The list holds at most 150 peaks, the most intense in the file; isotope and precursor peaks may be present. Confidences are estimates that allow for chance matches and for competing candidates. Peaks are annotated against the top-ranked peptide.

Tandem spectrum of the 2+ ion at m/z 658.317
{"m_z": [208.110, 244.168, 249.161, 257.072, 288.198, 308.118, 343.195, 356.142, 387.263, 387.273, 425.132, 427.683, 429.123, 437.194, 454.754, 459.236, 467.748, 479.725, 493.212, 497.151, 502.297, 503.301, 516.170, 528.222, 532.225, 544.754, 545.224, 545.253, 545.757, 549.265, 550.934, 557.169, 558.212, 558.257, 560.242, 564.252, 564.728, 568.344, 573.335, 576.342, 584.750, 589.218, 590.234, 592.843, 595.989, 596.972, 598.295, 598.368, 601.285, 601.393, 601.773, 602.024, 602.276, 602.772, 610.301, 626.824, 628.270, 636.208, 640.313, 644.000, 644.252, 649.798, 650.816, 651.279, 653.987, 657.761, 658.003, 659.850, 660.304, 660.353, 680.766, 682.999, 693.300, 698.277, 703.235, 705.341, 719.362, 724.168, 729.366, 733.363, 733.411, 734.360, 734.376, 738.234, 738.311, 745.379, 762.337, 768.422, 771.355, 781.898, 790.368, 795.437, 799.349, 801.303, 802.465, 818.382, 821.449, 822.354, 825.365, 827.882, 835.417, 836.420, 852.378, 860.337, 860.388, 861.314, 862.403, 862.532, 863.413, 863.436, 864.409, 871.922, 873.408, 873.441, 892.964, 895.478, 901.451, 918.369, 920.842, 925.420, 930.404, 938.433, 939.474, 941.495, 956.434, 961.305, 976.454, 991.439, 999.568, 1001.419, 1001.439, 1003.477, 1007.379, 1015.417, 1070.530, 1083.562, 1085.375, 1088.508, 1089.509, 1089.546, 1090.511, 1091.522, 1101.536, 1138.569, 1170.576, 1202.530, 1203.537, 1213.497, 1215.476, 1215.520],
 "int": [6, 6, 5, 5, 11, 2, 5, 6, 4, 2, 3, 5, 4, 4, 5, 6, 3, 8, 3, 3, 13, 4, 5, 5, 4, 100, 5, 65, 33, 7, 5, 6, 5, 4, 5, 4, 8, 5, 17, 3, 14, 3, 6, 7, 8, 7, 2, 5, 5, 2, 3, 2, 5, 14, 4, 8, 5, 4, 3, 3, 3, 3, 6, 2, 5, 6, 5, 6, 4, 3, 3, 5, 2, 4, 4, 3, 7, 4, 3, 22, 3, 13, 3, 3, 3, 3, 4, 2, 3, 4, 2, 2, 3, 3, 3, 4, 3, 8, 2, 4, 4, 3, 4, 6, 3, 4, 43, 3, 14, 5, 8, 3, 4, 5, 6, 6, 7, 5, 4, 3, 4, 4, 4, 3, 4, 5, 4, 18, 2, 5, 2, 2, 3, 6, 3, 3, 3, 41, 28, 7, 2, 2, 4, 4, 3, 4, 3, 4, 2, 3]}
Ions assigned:
288.198	y2 +LR
387.273	y3 +V
502.297	y4 +D
573.335	y5 +A
733.363	y6 +C[Carbamidomethyl]
862.403	y7 +E
991.439	y8 +E
1088.508	y9 +P
544.754	y9++
1202.530	y10 +N
601.773	y10++
437.194	b4-NH3
649.798	prec-NH3++
356.142	int. PEE
516.170	int. PEEC[Carbamidomethyl]
503.301	y4 iso1
545.253	y9++ iso1
545.757	y9++ iso2
734.360	y6 iso1
863.413	y7 iso1
864.409	y7 iso2
1089.509	y9 iso1
1090.511	y9 iso2
1091.522	y9 iso3
1203.537	y10 iso1
Proposed peptides:
1. LNPEEC[Carbamidomethyl]ADVLR (99%)
Mods: carbamidomethylation on C6 | Formula: C54H90N16O20S | Bond coverage: 9 of 10 | Order not fixed by the main ion series: L10-R11

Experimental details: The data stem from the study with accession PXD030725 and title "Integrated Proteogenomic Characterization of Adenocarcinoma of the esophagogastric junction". Sample from Homo sapiens. Experimental condition: material: esophagogastric junction tissue. Peptides were produced with trypsin as the protease. MS instrument: autoflex.